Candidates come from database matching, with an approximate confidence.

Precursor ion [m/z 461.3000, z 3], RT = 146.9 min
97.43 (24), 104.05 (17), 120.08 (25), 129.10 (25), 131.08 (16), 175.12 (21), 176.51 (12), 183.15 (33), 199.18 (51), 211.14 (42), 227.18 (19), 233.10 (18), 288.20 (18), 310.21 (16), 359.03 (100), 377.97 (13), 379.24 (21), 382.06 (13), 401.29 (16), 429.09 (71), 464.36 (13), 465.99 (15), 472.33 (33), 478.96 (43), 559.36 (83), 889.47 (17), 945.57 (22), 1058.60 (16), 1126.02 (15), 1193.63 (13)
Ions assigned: y1 175.12 | a2 199.18 | b2 227.18 | y2 288.20 | internal PLV 310.21 | y3 401.29 | y4 472.33 | y5 559.36 | y9 945.57
Putative peptide: ILPLVSSISALLR [almost certain, 99%]
Modifications: none; Chemical formula: C64H116N16O17; Mass error: +5.6 ppm; Bonds covered: 7 of 12; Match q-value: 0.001; Protein: Kinetochore-associated protein 1 (Kntc1, Q8C3Y4); Taxon: Mus musculus; Measured neutral mass: 1380.878 Da

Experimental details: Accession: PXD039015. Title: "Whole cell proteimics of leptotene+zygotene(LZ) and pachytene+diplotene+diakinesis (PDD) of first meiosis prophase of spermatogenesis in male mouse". The sample was obtained from Mus musculus. The digest was prepared with trypsin. Mass spectrometer: Q Exactive Plus. Fragmentation method: HCD.